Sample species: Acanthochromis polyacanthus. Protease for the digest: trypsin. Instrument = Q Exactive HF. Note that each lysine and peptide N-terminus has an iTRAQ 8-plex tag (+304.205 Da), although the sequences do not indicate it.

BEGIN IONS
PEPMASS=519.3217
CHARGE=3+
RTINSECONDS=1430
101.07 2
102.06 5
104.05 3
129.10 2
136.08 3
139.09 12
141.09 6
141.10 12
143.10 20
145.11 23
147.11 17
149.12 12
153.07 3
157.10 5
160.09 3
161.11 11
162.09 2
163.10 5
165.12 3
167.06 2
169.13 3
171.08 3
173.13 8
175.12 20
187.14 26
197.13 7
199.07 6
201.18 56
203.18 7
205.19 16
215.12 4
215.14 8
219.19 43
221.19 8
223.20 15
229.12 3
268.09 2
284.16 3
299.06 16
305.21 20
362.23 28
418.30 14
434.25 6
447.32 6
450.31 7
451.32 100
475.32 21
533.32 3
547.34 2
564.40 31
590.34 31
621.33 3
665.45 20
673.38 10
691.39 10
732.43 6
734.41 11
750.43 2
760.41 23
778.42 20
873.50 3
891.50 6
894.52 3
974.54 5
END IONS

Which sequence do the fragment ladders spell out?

The 3+ precursor ion, m/z 519.3217, has neutral mass 1554.943 Da.

From a start of water plus a proton (19.018), the y ions read from the C-terminal end:
y1 451.32: +432.30 = K(+304.21)
y2 564.40: +113.08 = L/I
y3 665.45: +101.05 = T
From: last y ion; to: whole peptide (MH+); difference: 890.50 = an unread stretch

b ladder, read from the N-terminal end, beginning with a proton (1.007):
b1 362.23: +361.22 = G with the terminal +304.21
b2 475.32: +113.09 = L/I
b3 590.34: +115.02 = D
b4 691.39: +101.05 = T
b5 778.42: +87.03 = S
b6 891.50: +113.08 = L/I
From the final b ion to the whole peptide (MH+ minus water): 646.44 = an unread stretch

For the matched peptide, GIDTSLTLK, the calculated mass is 1554.944 Da. The masses do not tell L from I, so that choice is not read from the ladders.

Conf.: 99%
Identified fragments: 305.21 = cleaved tag | 362.23 = b1 | 447.32 = a2 | 451.32 = y1 | 475.32 = b2 | 564.40 = y2 | 590.34 = b3 | 665.45 = y3 | 673.38 = b4-H2O | 691.39 = b4 | 760.41 = b5-H2O | 778.42 = b5 | 873.50 = b6-H2O | 891.50 = b6 | 974.54 = b7-H2O